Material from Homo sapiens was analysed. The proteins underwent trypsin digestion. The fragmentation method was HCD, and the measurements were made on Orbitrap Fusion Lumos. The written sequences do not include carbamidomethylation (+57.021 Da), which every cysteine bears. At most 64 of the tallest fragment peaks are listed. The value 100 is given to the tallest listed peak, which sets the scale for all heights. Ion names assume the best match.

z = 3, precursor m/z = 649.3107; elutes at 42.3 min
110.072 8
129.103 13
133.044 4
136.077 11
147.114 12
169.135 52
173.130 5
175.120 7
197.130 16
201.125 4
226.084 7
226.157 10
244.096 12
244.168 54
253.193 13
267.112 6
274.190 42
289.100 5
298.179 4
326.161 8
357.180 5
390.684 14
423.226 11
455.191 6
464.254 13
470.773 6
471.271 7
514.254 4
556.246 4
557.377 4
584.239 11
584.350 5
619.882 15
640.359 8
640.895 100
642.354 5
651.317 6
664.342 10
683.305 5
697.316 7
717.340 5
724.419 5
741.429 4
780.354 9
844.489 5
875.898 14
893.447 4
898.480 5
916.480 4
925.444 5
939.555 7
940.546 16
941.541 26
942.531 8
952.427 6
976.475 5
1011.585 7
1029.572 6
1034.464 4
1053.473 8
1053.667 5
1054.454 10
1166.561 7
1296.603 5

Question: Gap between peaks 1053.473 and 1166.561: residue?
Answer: The two peaks differ by 113.088; this matches leucine or isoleucine (L/I), residue mass 113.084.

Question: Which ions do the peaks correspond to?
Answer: 147.114 [y1] | 244.168 [y2] | 464.254 [y4] | 664.342 [y6] | 952.427 [y8] | 1053.473 [y9] | 1166.561 [y10] | 197.130 [b2] | 298.179 [b3] | 514.254 [b5] | 651.317 [b6] | 326.161 [b6^2] | 780.354 [b7] | 390.684 [b7^2] | 893.447 [b8] | 129.103 [y1-H2O] | 226.157 [y2-H2O] | 976.475 [b9-H2O] | 169.135 [a2] | 455.191 [int(TSEH)] | 110.072 [imm H] | 133.044 [imm C(cam)] | 136.077 [imm Y]

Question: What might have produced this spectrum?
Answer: PVTSEHELTCQAEGYPK, 0.99

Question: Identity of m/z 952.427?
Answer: The ion observed at m/z 952.427 is y8. It represents the last 8 residues (CQAEGYPK), charge 1+.

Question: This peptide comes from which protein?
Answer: Programmed cell death 1 ligand 1 (CD274, Q9NZQ7), residues 146 to 162.